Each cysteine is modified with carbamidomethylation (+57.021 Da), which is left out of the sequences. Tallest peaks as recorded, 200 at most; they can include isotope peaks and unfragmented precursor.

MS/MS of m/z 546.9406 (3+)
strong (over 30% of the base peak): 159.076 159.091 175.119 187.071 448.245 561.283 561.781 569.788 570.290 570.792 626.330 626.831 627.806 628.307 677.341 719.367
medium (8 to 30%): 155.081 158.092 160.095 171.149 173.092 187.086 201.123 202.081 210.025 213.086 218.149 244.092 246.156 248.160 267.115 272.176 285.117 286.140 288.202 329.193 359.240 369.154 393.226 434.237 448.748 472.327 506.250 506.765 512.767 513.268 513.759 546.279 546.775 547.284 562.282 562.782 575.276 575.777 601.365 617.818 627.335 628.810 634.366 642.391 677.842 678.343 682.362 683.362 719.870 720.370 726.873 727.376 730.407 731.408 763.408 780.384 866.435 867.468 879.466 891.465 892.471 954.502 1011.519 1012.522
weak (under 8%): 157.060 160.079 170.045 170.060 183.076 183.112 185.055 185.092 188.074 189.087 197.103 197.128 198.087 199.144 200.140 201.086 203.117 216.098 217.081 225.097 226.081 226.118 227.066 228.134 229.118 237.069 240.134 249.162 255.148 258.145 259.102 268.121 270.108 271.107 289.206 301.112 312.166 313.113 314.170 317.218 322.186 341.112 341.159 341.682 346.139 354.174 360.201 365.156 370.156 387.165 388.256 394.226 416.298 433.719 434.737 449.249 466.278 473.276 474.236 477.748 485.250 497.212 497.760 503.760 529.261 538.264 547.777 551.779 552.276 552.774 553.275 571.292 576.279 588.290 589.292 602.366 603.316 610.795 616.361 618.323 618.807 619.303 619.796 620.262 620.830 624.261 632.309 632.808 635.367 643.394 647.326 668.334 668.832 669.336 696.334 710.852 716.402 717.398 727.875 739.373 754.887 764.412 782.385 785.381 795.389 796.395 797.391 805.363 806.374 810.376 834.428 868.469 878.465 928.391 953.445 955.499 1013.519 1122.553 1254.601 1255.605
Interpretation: GEVVDQGSHEELLAR (confident, 99%)
PTMs: none | Monoisotopic mass: 1637.8009 Da | Matched intensity: 33% | Bonds covered: 12 of 14 | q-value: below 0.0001 | From protein: Efflux ABC transporter, transmembrane ATP-binding protein (SPO3030, Q5LP22) | Residues the ladder does not order: G1-E2, D5-Q6
Assignments: y1-NH3 at 158.092; a2 at 159.076; a2 isotope at 160.079; y1 at 175.119; b2 at 187.071; b2 isotope at 188.074; y2 at 246.156; a3 at 258.145; b3 at 286.140; int(DQG) at 301.112; int(VVD) at 314.170; y3 at 359.240; y7++ at 434.237; y7++ isotope at 434.737; y4 at 472.327; y10-H2O++ at 561.283; y10-NH3++ at 561.781; y10-NH3++ isotope at 562.282; y10-NH3++ 2nd isotope at 562.782; y5 at 601.365; y5 isotope at 602.366; y11++ at 627.806; y11++ isotope at 628.307; y11++ 2nd isotope at 628.810; y12-H2O++ at 668.334; y12-H2O++ isotope at 668.832; y12-H2O++ 2nd isotope at 669.336; y12++ at 677.341; y12++ isotope at 677.842; y12++ 2nd isotope at 678.343; y13++ at 726.873; y13++ isotope at 727.376; y13++ 2nd isotope at 727.875; y6 at 730.407; y6 isotope at 731.408; y14-H2O++ at 782.385; y7 at 867.468; y7 isotope at 868.469; y8 at 954.502; y8 isotope at 955.499; y9 at 1011.519; y9 isotope at 1012.522; y9 2nd isotope at 1013.519; y10-NH3 at 1122.553; y11 at 1254.601; y11 isotope at 1255.605

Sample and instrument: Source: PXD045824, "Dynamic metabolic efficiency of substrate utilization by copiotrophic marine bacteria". Species listed for the study: Alteromonas macleodii and Ruegeria pomeroyi DSS-3. The sample: strain: DSS-3; material: cells; medium: acetate. Proteolysis was carried out with trypsin. Acquired on Orbitrap Fusion.